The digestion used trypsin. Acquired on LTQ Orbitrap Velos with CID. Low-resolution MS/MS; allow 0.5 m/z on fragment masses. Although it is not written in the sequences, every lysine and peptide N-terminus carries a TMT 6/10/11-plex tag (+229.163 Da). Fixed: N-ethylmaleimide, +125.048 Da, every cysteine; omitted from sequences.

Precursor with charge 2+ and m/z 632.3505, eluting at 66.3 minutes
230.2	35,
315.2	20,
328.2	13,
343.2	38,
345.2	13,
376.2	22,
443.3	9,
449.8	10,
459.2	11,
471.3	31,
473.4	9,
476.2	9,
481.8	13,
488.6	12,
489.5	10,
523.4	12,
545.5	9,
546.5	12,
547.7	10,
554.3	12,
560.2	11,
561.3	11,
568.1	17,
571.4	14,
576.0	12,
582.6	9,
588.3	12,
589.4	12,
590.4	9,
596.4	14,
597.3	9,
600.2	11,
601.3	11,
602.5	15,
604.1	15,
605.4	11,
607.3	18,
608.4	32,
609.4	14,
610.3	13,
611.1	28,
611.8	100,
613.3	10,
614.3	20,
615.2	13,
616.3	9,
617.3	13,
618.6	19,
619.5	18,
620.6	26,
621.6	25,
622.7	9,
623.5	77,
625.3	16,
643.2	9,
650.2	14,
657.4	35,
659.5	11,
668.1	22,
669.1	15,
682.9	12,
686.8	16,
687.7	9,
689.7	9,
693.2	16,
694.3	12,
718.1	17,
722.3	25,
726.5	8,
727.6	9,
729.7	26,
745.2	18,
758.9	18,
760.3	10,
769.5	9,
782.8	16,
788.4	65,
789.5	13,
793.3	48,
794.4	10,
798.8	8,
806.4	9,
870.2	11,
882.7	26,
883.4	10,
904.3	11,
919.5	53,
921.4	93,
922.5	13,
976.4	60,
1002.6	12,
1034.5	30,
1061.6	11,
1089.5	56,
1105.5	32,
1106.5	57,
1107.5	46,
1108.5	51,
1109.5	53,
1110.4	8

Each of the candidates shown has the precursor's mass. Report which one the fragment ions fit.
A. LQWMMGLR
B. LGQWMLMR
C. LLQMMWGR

Select A (LQWMMGLR).

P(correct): 0.99
Fragment annotation: a1 = 315.2; y3-NH3 = 328.2; b1 = 343.2; y3 = 345.2; a2 = 443.3; b2 = 471.3; y4 = 476.2; y5 = 607.3; precursor-H2O²⁺ = 623.5; b3 = 657.4; b4 = 788.4; b4+i = 789.5; y6 = 793.3; y6+i = 794.4; b5 = 919.5; y7 = 921.4; y7+i = 922.5; b6 = 976.4; b7 = 1089.5